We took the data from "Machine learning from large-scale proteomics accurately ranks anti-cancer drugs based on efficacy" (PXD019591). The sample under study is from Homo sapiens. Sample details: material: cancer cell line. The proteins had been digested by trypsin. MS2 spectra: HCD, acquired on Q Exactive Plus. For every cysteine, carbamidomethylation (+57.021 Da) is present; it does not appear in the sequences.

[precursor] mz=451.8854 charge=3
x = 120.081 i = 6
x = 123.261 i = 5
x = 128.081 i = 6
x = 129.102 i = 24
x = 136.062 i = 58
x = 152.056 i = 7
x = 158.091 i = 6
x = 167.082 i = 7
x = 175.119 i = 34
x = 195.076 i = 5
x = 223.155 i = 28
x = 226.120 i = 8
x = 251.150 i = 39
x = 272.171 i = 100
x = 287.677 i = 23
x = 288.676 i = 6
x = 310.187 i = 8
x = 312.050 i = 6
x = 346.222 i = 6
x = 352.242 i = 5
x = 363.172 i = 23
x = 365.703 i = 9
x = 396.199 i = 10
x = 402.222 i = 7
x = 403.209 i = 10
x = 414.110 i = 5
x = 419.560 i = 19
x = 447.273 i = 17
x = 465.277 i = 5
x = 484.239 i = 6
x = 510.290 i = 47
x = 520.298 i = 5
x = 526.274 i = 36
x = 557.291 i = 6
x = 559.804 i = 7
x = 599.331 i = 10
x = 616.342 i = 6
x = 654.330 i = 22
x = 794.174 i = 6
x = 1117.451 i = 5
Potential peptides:
1) HLLTHQGQS[Phospho]PR, 99%
Molecular formula: C54H89N20O19P | Monoisotopic mass: 1352.6350 Da | Protein match: Zinc finger protein 641 (ZNF641, Q96N77) | Species: Homo sapiens | Order taken from the database: H1-L2, L3-T4, H5-Q6, G7-S9
Annotated peaks:
x = 120.081 i = 6 ion = n/a
x = 123.261 i = 5 ion = n/a
x = 128.081 i = 6 ion = n/a
x = 129.102 i = 24 ion = n/a
x = 136.062 i = 58 ion = n/a
x = 152.056 i = 7 ion = n/a
x = 158.091 i = 6 ion = y1-NH3
x = 167.082 i = 7 ion = n/a
x = 175.119 i = 34 ion = y1
x = 195.076 i = 5 ion = n/a
x = 223.155 i = 28 ion = a2
x = 226.120 i = 8 ion = n/a
x = 251.150 i = 39 ion = b2
x = 272.171 i = 100 ion = y2
x = 287.677 i = 23 ion = n/a
x = 288.676 i = 6 ion = n/a
x = 310.187 i = 8 ion = n/a
x = 312.050 i = 6 ion = n/a
x = 346.222 i = 6 ion = b3-H2O
x = 352.242 i = 5 ion = n/a
x = 363.172 i = 23 ion = n/a
x = 365.703 i = 9 ion = b6++
x = 396.199 i = 10 ion = y7-H3PO4++
x = 402.222 i = 7 ion = n/a
x = 403.209 i = 10 ion = n/a
x = 414.110 i = 5 ion = n/a
x = 419.560 i = 19 ion = n/a
x = 447.273 i = 17 ion = b4-H2O
x = 465.277 i = 5 ion = b4
x = 484.239 i = 6 ion = n/a
x = 510.290 i = 47 ion = n/a
x = 520.298 i = 5 ion = n/a
x = 526.274 i = 36 ion = y5-H3PO4
x = 557.291 i = 6 ion = n/a
x = 559.804 i = 7 ion = y10-H3PO4++
x = 599.331 i = 10 ion = n/a
x = 616.342 i = 6 ion = n/a
x = 654.330 i = 22 ion = y6-H3PO4
x = 794.174 i = 6 ion = n/a
x = 1117.451 i = 5 ion = n/a